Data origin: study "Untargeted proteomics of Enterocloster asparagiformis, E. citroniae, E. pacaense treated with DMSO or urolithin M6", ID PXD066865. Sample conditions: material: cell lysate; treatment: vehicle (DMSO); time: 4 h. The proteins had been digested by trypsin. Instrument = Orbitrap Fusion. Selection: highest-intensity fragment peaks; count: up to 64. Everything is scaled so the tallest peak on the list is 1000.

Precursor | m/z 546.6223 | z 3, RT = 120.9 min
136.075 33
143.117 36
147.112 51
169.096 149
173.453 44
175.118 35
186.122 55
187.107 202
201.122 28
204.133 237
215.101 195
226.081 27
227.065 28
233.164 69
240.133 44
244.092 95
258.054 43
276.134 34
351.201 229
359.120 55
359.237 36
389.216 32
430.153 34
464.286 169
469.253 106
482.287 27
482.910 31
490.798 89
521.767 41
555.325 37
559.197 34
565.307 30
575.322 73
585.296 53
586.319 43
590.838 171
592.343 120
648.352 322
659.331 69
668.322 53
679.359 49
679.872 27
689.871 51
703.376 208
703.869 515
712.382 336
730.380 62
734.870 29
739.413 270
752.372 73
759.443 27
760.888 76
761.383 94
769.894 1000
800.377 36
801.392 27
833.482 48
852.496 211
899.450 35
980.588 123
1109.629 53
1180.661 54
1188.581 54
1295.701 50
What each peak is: 147.11: y1; 204.13: y2; 351.20: y3; 464.29: y4; 592.34: y5; 739.41: y6; 852.50: y7; 980.59: y8; 490.80: y8^2+; 1109.63: y9; 555.33: y9^2+; 1180.66: y10; 590.84: y10^2+; 1295.70: y11; 648.35: y11^2+; 712.38: y12^2+; 769.89: y13^2+; 215.10: b2; 899.45: b8; 186.12: y2-18; 575.32: y5-17; 482.29: y8-17^2+; 703.38: y12-18^2+; 703.87: y12-17^2+; 760.89: y13-18^2+; 761.38: y13-17^2+; 187.11: a2; 244.09: int DQ; 276.13: int FQ; 359.12: int DQD; 389.22: int LFQ; 430.15: int DQDA
Interpretation: VDQDAEKLFQLFGK, almost certain, 99%
Elemental formula: C75H116N18O23; Monoisotopic mass: 1636.8461 Da; Precursor mass error: -0.6 ppm; Explained intensity: 78%; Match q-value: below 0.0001; Observed mass: 1636.845 Da